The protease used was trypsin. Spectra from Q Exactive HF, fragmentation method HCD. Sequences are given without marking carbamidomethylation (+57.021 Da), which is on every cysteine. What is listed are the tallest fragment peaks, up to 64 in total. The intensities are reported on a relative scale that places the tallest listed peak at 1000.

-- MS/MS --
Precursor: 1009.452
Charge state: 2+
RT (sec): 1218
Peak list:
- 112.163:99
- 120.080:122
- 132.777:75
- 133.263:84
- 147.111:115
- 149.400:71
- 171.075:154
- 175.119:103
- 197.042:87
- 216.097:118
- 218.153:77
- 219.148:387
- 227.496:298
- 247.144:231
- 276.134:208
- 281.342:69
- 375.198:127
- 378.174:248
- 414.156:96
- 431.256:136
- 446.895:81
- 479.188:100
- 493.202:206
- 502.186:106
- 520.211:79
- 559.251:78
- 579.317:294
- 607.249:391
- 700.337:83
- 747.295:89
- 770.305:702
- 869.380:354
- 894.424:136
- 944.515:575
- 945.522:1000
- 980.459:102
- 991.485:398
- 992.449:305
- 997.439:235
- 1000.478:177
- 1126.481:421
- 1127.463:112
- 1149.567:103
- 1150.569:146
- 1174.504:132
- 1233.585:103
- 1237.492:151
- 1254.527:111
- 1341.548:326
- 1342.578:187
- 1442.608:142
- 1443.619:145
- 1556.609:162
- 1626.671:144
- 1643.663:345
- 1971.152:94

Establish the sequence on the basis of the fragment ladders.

The neutral mass of the precursor (m/z 1009.452, 2+) is 2016.889 Da.

Start at 19.018 (water plus a proton) and follow the y series from the C-terminus:
y1 147.111: +128.093 = K
y2 218.153: +71.042 = A
y3 378.174: +160.021 = C(+57.02)
y4 493.202: +115.028 = D
y5 607.249: +114.047 = N
y6 770.305: +163.056 = Y
y7 869.380: +99.075 = V
y8 997.439: +128.059 = Q
y9 1126.481: +129.042 = E
y10 1254.527: +128.046 = Q
y11 1341.548: +87.021 = S
y12 1442.608: +101.060 = T
y14 1643.663: +201.055 = possibly N + S
Step from the final y ion to the whole peptide (MH+): 374.23 = a gap of unknown composition

b-ion ladder, read starting at the N-terminus, from a single proton (1.007):
b2 247.144: +246.137 = possibly F + V
b3 375.198: +128.054 = Q

Reading, N- to C-terminus: <gap 246.137>Q<gap 201.055>TSQEQVYNDCAK (unresolved stretches are given as masses).

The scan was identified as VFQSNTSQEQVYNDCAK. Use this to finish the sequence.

246.137 Da is VF, whose residues add up to 246.137.
201.055 Da is SN, whose residues add up to 201.075.
The peptide's calculated mass is 2016.885 Da.

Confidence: near certain, 99%
Explained peaks: 120.080 immonium F, 147.111 y1, 216.097 int(QS), 218.153 y2, 219.148 a2, 247.144 b2, 276.134 int(FQ), 375.198 b3, 378.174 y3, 493.202 y4, 559.251 b5-NH3, 607.249 y5, 770.305 y6, 869.380 y7, 997.439 y8, 1126.481 y9, 1237.492 y10-NH3, 1254.527 y10, 1341.548 y11, 1442.608 y12, 1443.619 y12 M+1, 1626.671 y14-NH3, 1643.663 y14